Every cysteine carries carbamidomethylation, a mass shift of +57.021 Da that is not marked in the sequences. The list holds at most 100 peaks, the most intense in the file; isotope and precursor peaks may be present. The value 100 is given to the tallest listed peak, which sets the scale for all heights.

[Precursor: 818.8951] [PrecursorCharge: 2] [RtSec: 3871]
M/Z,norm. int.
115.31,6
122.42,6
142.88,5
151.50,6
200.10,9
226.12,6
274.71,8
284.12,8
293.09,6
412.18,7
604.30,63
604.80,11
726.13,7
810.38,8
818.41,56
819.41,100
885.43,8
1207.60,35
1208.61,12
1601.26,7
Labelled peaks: {"604.30": "y5", "885.43": "y8", "1207.60": "y11", "200.10": "b2", "284.12": "b3-NH3", "412.18": "b4-H2O", "810.38": "precursor-NH3 2+", "226.12": "int(PQ)", "1208.61": "y11 M+1"}
Likeliest peptide: QATEPPQPSPQAEEK, probability 90%
Chemical formula: C69H109N19O27
Precursor mass error: +1.0 ppm
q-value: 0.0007
Source protein: Uncharacterized protein (TRIADDRAFT_60595, B3S8M8)
Protein positions: 135-149
Measured neutral mass: 1635.776 Da
Order taken from the database: Q1-A2, T3-E4, P5-Q7, P8-P10, Q11-K15

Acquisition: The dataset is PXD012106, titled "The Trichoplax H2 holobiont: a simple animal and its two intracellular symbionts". The sample under study is from Trichoplax sp. H2. The sample was digested using trypsin. Precursors were fragmented using HCD; instrument: Q Exactive.